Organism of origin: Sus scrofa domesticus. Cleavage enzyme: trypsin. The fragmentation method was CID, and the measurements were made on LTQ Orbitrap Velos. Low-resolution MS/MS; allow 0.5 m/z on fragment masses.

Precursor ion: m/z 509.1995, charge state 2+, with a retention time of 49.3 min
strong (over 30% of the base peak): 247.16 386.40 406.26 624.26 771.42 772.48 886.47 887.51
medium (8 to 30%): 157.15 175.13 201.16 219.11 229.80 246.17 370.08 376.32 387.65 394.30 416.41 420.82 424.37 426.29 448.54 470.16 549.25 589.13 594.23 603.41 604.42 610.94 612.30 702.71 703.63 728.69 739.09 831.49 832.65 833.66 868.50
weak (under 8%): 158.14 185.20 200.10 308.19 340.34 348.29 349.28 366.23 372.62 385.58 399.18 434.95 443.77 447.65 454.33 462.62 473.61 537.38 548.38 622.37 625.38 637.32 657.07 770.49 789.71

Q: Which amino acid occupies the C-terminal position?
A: R, arginine.

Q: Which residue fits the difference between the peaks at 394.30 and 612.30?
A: It works out to 218.00, which fits tryptophan (W) with dioxidation (residue mass 218.07).

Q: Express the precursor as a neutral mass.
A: 1016.384 Da, obtained as 2 × (m/z − 1.00728).

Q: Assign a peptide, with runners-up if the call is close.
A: MDFW[Dioxidation]C[Carbamidomethyl]AR
Match probability: 90%

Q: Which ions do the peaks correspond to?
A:
y1-H2O	157.15
y1	175.13
a2	219.11
y2	246.17
b2	247.16
a3	366.23
y5(2+)	386.40
b3	394.30
y3	406.26
y6(2+)	443.77
b4-H2O	594.23
b4	612.30
y4	624.26
y4+i	625.38
y5	771.42
y5+i	772.48
y6	886.47
y6+i	887.51

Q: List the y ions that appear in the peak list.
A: y1, y2, y3, y4, y5 and y6.